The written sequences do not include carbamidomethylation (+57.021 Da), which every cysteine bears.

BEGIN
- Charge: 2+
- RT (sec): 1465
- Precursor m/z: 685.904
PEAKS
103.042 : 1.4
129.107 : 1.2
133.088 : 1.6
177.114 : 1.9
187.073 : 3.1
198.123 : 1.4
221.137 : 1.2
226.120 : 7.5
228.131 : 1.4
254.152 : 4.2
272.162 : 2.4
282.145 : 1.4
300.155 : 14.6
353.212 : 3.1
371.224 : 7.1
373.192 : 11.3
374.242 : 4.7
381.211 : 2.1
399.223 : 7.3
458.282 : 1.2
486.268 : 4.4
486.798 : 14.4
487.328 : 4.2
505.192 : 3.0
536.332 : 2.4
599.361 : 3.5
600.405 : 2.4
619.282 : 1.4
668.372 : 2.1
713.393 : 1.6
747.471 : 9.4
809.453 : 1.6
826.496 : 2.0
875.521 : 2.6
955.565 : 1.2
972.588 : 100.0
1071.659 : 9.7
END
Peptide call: EGIVPQFILNLK
Conf.: 99%
Could also be: -
Modifications: none; Formula: C65H107N15O17; Calculated monoisotopic mass: 1369.7969 Da; Share of listed intensity explained: 80%; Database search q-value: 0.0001; Precursor neutral mass: 1369.793 Da
Annotation:
374.242: y3
487.328: y4
600.405: y5
747.471: y6
875.521: y7
972.588: y8
486.798: y8++
1071.659: y9
536.332: y9++
187.073: b2
300.155: b3
399.223: b4
955.565: y8-NH3
282.145: b3-H2O
381.211: b4-H2O
272.162: a3
198.123: internal-PQ-CO
226.120: internal-PQ
486.268: internal-PQFI
713.393: internal-PQFILN

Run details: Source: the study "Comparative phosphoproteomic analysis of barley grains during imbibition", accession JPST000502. Sample conditions: organism: Hordeum vulgare; strain: Golden Promise; material: embryo; extract: phosphopeptide enrichment (HAMMOC, titania). Protease for the digest: trypsin. The instrument in this experiment was TripleTOF 5600.